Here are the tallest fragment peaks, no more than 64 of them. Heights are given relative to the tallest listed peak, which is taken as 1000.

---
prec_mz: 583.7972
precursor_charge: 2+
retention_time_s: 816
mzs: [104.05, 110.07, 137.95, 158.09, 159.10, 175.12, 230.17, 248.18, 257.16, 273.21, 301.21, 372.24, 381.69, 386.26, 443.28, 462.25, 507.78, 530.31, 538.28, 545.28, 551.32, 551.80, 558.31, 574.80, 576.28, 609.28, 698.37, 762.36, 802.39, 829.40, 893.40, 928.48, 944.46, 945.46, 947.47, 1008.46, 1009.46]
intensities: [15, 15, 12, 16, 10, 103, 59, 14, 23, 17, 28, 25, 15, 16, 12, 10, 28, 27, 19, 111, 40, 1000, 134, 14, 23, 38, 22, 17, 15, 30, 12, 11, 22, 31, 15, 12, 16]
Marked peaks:
ion	m/z
y1	175.12
y4	462.25
y5	609.28
b1	301.21
b2	372.24
b3	443.28
b4	558.31
b6	762.36
b7	893.40
y1-NH3	158.09
y2-NH3	257.16
y5-CH4SO	545.28
y8-CH4SO	802.39
b6-CH4SO	698.37
b7-CH4SO	829.40
b8-CH4SO	928.48
a1	273.21
a4	530.31
precursor-CH4SO++	551.80
Imm-M	104.05
cleaved tag	230.17
Call: (+229.16)-AAADM(+15.99)GMVR
Confidence: 99%
Theoretical neutral mass: 1165.5787 Da
Share of listed intensity explained: 85%
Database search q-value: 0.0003
Observed mass: 1165.580 Da
Order not fixed by the main ion series: none

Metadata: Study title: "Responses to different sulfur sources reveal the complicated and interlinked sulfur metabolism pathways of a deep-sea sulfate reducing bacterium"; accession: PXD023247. The specimen is from Oceanidesulfovibrio marinus. Conditions of this sample: run type: fraction series; strain: CS1; material: cells. Protein cleavage by trypsin. Acquisition details: instrument Q Exactive Plus, fragmentation HCD.